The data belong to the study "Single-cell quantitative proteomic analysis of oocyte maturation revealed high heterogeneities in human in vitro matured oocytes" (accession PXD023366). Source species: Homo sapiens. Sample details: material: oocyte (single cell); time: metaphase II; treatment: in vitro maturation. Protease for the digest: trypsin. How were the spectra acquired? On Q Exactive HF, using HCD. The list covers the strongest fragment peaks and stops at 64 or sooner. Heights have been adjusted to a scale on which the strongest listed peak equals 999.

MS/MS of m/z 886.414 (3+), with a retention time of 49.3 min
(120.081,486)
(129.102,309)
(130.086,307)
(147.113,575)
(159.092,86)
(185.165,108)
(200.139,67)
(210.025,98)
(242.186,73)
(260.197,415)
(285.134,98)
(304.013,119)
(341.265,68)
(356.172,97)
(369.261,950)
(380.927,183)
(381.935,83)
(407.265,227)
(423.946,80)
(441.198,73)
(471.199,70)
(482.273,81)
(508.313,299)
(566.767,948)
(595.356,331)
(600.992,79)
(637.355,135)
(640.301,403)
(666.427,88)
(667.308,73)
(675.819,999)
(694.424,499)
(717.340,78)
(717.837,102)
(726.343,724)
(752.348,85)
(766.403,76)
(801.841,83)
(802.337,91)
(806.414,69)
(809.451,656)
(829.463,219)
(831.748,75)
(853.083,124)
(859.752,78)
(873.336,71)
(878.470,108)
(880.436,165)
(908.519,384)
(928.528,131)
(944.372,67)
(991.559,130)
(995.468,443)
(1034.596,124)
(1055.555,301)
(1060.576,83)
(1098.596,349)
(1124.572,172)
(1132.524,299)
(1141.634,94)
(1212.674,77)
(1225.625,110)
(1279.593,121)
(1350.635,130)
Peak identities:
ion	m/z
y1 +K	147.11
y2 +L	260.20
y3 +F	407.27
y4 +T	508.31
y5 +E	637.36
y6 +E	766.40
y7 +N	880.44
y8 +D	995.47
y9 +H	1132.52
y9^2+	566.77
y10 +F	1279.59
y10^2+	640.30
y11 +A	1350.64
y11^2+	675.82
y12^2+ +T	726.34
y13^2+ +C(+47.98)	801.84
b3 +LVR	369.26
b5 +PE	595.36
b6 +V	694.42
b7 +D	809.45
b8 +V	908.52
b9 +M(+15.99)	1055.56
y1-H2O	129.10
y1-NH3	130.09
y2-H2O	242.19
y11-NH3^2+	667.31
y12-H2O^2+	717.34
y12-NH3^2+	717.84
b9-CH4SO	991.56
a2	185.17
a3	341.27
a6	666.43
FH internal	285.13
AFH internal	356.17
PEVD internal	441.20
AFHD internal	471.20
VRPE internal	482.27
imm F	120.08
y13^2+ iso1	802.34
Rank 1: LVRPEVDVM(+15.99)C(+47.98)TAFHDNEETFLK - 0.90
Mods: oxidation on M9 and trioxidation on C10 | Intensity explained: 80% | Protein match: Albumin (ALB, P02768) | Location: 139-160 | Taxon: Homo sapiens | Precursor neutral mass: 2656.220 Da | Order not fixed by the main ion series: L1-R3, P4-E5